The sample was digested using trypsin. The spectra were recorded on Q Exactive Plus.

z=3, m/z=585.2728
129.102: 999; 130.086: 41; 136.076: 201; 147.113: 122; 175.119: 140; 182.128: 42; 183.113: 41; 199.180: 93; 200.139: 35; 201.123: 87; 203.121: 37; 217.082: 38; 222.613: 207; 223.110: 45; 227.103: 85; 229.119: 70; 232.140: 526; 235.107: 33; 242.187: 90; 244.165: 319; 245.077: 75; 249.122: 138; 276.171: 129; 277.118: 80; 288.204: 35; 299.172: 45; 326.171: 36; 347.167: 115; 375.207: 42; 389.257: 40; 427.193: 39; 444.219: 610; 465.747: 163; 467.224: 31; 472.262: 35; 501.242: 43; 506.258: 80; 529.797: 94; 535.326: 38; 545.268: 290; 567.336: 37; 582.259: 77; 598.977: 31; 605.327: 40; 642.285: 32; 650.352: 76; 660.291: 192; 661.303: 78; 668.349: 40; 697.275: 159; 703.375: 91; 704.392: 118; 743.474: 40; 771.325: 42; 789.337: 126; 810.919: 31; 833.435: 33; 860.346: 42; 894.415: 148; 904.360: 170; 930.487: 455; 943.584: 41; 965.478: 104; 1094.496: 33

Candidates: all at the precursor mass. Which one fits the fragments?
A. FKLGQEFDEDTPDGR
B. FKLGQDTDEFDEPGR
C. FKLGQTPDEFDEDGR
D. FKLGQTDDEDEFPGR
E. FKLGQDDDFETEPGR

A.

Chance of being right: 0.99
Labelled peaks:
m/z 175.119: y1
m/z 232.140: y2
m/z 347.167: y3
m/z 444.219: y4
m/z 222.613: y4^2
m/z 545.268: y5
m/z 660.291: y6
m/z 789.337: y7
m/z 904.360: y8
m/z 276.171: b2
m/z 389.257: b3
m/z 703.375: b6
m/z 965.478: b8
m/z 427.193: y4-17
m/z 642.285: y6-18
m/z 771.325: y7-18
m/z 299.172: internal LGQ